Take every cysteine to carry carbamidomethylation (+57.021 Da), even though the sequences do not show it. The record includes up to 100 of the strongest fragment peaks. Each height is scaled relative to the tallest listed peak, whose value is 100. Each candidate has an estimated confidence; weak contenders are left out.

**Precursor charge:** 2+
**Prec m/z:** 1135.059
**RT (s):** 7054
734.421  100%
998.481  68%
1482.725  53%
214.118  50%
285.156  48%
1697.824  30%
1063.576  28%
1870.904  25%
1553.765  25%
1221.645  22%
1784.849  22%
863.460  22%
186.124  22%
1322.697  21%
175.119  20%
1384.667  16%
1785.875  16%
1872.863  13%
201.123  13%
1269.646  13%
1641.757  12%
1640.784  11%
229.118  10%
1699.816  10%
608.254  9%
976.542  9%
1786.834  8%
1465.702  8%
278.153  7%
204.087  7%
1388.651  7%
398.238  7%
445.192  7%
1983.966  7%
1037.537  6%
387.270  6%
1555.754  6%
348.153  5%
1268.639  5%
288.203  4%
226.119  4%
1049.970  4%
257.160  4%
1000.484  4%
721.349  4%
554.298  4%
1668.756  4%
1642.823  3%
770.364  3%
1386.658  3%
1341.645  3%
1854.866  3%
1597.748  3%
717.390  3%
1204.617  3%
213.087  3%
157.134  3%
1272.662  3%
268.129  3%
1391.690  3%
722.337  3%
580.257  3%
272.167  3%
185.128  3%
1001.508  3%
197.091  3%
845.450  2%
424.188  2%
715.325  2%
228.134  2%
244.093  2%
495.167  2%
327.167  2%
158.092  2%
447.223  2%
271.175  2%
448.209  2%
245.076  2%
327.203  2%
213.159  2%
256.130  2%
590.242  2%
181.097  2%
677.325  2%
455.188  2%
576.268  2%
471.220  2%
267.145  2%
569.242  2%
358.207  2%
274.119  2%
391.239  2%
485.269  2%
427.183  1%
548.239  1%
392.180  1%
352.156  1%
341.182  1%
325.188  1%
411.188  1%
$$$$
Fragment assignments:
175.119	y1
288.203	y2
387.270	y3
734.421	y6
863.460	y7
976.542	y8
1063.576	y9
1221.645	y11
1322.697	y12
1482.725	y13
1553.765	y14
1640.784	y15
1697.824	y16
1784.849	y17
214.118	b2
285.156	b3
398.238	b4
485.269	b5
158.092	y1-NH3
271.175	y2-NH3
717.390	y6-NH3
845.450	y7-H2O
1204.617	y11-NH3
1465.702	y13-NH3
1854.866	y18-NH3
197.091	b2-NH3
267.145	b3-H2O
268.129	b3-NH3
554.298	b6-H2O
770.364	b9-NH3
1388.651	b15-H2O
186.124	a2
257.160	a3
157.134	int. AL-CO
185.128	int. AL
201.123	int. LS
213.159	int. VL
348.153	int. PSY
447.223	int. PSYV
Peptide: NVALSSGSACTSASLEPSYVLR, 0.99
Elemental formula: C95H157N27O35S; Calculated monoisotopic mass: 2268.1056 Da; Share of listed intensity explained: 62%; Bond coverage: 17 of 21; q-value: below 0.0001; Protein match: cysteine desulfurase (G4LZ70); Residues: 359-380; Organism: Schistosoma mansoni; Measured neutral mass: 2268.103 Da; Stretches of unproven order: N1-V2, S12-A13, P17-Y19

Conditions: Organism: Schistosoma mansoni. Sample conditions: material: male posterior third (back end); time: adult, 45 days after mouse infection; sex: male. Protein digestion was performed with trypsin.